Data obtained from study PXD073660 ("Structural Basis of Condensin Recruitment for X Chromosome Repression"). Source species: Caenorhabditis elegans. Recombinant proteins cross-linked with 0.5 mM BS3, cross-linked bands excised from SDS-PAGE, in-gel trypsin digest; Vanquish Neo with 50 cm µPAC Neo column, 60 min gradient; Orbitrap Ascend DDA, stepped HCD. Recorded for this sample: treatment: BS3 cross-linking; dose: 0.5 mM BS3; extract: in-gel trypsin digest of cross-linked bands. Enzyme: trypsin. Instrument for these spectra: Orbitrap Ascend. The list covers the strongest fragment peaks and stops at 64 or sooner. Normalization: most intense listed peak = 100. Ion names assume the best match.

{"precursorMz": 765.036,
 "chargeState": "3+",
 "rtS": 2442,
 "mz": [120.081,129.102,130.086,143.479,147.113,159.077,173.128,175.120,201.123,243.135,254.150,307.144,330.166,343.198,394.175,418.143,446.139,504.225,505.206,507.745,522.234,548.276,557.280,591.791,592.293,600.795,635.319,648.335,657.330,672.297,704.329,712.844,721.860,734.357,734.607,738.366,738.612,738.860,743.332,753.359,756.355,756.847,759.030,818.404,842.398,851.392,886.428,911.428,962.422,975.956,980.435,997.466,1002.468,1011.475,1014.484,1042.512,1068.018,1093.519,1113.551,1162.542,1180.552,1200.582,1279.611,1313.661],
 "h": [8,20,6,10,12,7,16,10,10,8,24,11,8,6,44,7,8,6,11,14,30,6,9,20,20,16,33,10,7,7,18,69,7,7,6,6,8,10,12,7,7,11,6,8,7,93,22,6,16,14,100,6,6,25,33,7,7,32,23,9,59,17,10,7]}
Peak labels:
- y1-H2O, 129.10
- y1-NH3, 130.09
- y1, 147.11
- b2, 159.08
- int SI-CO, 173.13
- int SI, 201.12
- int IE, 243.14
- b3-H2O, 254.15
- y2, 307.14
- int SIE, 330.17
- b4, 343.20
- y3, 394.18
- y4-H2O, 504.23
- y4-NH3, 505.21
- b10^2, 507.75
- y4, 522.23
- b11-H2O^2, 548.28
- b11^2, 557.28
- b12-H2O^2, 591.79
- b12-H2O^2+i, 592.29
- b12^2, 600.80
- y5, 635.32
- b13-H2O^2, 648.34
- b14^2, 721.86
- precursor-H2O^3, 759.03
- y7, 851.39
- b9, 886.43
- y8-H2O, 962.42
- y17^2, 975.96
- y8, 980.44
- b10-NH3, 997.47
- y18-H2O^2, 1002.47
- y18^2, 1011.48
- b10, 1014.48
- y19^2, 1068.02
- y9, 1093.52
- b11, 1113.55
- y10-H2O, 1162.54
- y10, 1180.55
- b12, 1200.58
- y11, 1279.61
- b13, 1313.66
Peptide: GTIANDKGEQVSIESEIQSC(cam)K
Match probability: 75%
Could also be: none close
Observed mass: 2292.086 Da